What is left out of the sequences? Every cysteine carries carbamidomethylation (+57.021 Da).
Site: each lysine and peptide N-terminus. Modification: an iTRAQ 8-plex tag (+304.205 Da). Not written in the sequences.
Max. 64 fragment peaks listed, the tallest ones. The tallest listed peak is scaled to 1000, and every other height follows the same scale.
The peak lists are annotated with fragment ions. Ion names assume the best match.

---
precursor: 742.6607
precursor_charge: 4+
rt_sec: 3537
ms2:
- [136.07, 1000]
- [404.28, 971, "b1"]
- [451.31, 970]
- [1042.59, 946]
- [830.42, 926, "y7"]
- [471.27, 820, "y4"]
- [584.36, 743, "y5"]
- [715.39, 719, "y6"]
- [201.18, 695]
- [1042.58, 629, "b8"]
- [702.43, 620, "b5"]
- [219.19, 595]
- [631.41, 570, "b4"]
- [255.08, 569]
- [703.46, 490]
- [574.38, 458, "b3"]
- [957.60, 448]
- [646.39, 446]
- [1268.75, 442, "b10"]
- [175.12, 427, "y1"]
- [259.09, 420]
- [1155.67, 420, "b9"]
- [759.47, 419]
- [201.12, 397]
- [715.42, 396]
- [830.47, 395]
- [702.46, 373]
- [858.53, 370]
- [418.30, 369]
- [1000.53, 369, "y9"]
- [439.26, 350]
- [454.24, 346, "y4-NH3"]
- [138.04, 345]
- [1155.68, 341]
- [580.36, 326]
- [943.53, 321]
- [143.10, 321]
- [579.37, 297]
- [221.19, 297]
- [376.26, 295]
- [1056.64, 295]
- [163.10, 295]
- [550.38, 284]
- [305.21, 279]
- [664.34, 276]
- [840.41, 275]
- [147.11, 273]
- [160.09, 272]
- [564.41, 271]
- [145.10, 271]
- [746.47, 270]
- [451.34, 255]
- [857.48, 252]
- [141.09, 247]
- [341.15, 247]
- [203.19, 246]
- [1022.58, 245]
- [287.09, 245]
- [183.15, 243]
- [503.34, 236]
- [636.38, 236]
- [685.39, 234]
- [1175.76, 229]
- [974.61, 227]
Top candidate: VVAGAPNEILLVLDGTTGLN[+0.9840]MLPQAR
Certainty: very strong, 98%
Runners-up: -
Elemental formula: C124[13C]7H223N34[15N]O40S; Theoretical neutral mass: 2966.6417 Da; Matched intensity: 32%; Bonds covered: 13 of 25; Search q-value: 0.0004; Measured neutral mass: 2966.614 Da; Stretches of unproven order: V2-A3, P6-E8, L11-T17, G18-L19, P23-A25

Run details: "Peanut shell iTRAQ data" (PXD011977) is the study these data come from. Sample organism: Arachis hypogaea. Sample details: run type: fraction series; material: shell; extract: high-pH reversed-phase peptide fraction; itraq channels: mixed treatment conditions. Protease used: trypsin. For these measurements the instrument was TripleTOF 5600.